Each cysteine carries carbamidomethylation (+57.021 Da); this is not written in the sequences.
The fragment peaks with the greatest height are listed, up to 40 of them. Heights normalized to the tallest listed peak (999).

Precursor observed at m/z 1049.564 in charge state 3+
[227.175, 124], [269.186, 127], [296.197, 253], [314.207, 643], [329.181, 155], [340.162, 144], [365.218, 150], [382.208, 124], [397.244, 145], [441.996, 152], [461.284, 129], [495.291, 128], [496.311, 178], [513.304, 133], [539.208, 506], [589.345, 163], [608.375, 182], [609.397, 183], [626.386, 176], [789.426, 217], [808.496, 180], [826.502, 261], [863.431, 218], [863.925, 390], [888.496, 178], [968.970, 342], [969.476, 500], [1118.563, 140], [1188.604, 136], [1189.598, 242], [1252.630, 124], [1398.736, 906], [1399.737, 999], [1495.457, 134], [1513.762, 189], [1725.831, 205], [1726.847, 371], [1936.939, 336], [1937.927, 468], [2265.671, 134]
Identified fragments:
| m/z | ion |
|---|---|
| 461.284 | y3+ |
| 589.345 | y4+ |
| 789.426 | y6+ |
| 888.496 | y7+ |
| 1188.604 | y10+ |
| 1398.736 | y12+ |
| 1513.762 | y13+ |
| 1725.831 | y15+ |
| 863.431 | y15++ |
| 1936.939 | y17+ |
| 968.970 | y17++ |
| 314.207 | b3+ |
| 826.502 | b8+ |
| 296.197 | b3-H2O+ |
| 496.311 | b5-H2O+ |
| 609.397 | b6-H2O+ |
| 808.496 | b8-H2O+ |
| 227.175 | internal-LL |
| 329.181 | internal-SIQ |
| 539.208 | internal-PNPDD |
| 863.925 | y15++ isotope |
| 969.476 | y17++ isotope |
| 1399.737 | y12+ isotope |
| 1726.847 | y15+ isotope |
| 1937.927 | y17+ isotope |
Candidate: TVLLSIQALLSAPNPDDPLANDVAEQWKK
Conf.: 90%
Also possible: nothing close
Calculated mass: 3145.6659 Da; Intensity explained: 79%; Cleavages seen: 11 of 28; Residues whose order the peaks leave open: T1-L3, L4-A8, L9-A12, P13-N14, P15-D16, P18-L19, A20-D22, A24-E25, W27-K29

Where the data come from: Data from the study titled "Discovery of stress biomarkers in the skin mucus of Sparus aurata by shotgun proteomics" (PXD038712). Organism of origin: Sparus aurata. Conditions of this sample: material: skin mucus; treatment: hypoxia. Proteins were subjected to digestion with trypsin. The mass spectrometer used for acquisition was Q Exactive.